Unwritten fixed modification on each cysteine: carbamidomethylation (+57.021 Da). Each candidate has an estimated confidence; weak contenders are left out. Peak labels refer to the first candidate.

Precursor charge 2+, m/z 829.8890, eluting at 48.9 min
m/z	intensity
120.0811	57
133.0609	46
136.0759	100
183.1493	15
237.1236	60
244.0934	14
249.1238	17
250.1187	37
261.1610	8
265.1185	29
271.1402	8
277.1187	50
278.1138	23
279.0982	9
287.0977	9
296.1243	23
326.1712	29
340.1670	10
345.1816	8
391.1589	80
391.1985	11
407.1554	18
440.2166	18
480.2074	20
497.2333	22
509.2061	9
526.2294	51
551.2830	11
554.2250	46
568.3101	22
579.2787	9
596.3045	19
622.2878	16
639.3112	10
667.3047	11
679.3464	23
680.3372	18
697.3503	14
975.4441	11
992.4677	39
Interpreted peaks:
* 120.0811 = F immonium
* 133.0609 = y(1)
* 136.0759 = Y immonium
* 237.1236 = int TY-CO
* 244.0934 = int EN
* 249.1238 = a(2)
* 265.1185 = int TY
* 271.1402 = int NGV
* 277.1187 = b(2)
* 278.1138 = y(2)-H2O
* 279.0982 = y(2)-NH3
* 287.0977 = int DNG
* 296.1243 = y(2)
* 326.1712 = int PLD
* 391.1589 = b(3)
* 391.1985 = int NYI
* 407.1554 = int ENY
* 440.2166 = int PLDN
* 497.2333 = int PLDNG
* 526.2294 = a(4)
* 554.2250 = b(4)
* 596.3045 = int PLDNGV
* 639.3112 = a(5)
* 667.3047 = b(5)
* 975.4441 = b(8)-NH3
* 992.4677 = b(8)
Leading candidate: FENYIPLDNGVTYN
Match probability: 0.99
Matched intensity: 79%
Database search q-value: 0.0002
Measured neutral mass: 1657.763 Da
Peptide ends: one end was not made by the enzyme

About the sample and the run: Enzyme used for proteolysis: trypsin. Fragmentation by HCD; spectra measured on Q Exactive HF.